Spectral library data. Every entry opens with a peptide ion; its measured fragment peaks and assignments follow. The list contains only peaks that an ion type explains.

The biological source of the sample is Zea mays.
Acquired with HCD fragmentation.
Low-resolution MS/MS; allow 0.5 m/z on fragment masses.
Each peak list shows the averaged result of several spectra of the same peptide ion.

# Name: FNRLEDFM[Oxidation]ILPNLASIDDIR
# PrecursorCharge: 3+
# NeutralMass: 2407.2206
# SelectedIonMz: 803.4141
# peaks
• 403.34: 75 <y(3)>
• 535.47: 198 <b(8)^2+>
• 660.50: 65 <b(5)>
• 718.49: 187 <y(6)>
• 719.51: 47 <y(6) isotope>
• 775.51: 180 <b(6)>
• 776.51: 64 <b(6) isotope>
• 789.56: 237 <y(7)>
• 790.53: 74 <y(7) isotope>
• 902.62: 106 <y(8)>
• 1016.64: 93 <y(9)>
• 1017.61: 46 <y(9) isotope>
• 1113.69: 999 <y(10)>
• 1114.65: 422 <y(10) isotope>
• 1154.65: 111 <a(9)>
• 1226.79: 61 <y(11)>
• 1267.74: 69 <a(10)>
• 1295.72: 166 <b(10)>
• 1296.73: 92 <b(10) isotope>
$$$$
Match probability: 0.99